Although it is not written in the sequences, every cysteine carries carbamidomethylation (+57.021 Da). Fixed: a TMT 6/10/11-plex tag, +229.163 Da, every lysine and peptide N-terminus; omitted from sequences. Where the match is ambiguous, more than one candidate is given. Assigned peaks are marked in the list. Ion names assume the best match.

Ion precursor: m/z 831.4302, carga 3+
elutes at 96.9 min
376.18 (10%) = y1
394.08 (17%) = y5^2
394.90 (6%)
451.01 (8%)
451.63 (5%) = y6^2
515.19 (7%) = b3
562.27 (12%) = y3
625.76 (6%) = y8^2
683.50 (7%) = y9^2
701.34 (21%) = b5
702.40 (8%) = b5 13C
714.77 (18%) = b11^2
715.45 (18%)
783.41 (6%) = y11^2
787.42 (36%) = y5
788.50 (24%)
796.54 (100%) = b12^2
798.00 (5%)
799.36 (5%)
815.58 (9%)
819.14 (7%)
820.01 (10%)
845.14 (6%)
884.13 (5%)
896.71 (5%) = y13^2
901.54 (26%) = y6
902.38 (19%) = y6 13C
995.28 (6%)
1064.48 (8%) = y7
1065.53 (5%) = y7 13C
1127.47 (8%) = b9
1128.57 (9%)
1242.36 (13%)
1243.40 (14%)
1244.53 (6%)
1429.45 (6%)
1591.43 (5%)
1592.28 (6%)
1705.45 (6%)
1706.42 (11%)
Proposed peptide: TAIGEPESIDWYNPQGEK
Confidence: almost certain, 99%
Formula: C106[13C]8H172N24[15N]2O36 | Theoretical neutral mass: 2491.2637 Da | Precursor neutral mass: 2491.269 Da | Order not fixed by the main ion series: T1-I3, G4-E5, P6-E7, S8-I9, P14-Q15, G16-E17

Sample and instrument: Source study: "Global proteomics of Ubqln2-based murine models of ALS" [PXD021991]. Species in the dataset: Homo sapiens and Mus musculus. Sample conditions: material: hippocampus; tmt channels: Ubqln2 knockout and wild type littermates mixed; method: TMT10-plex SPS-MS3, Orbitrap Fusion; fraction: 1. enzyme=trypsin. The experiment used CID for fragmentation. Fragment tolerance: 0.5 m/z.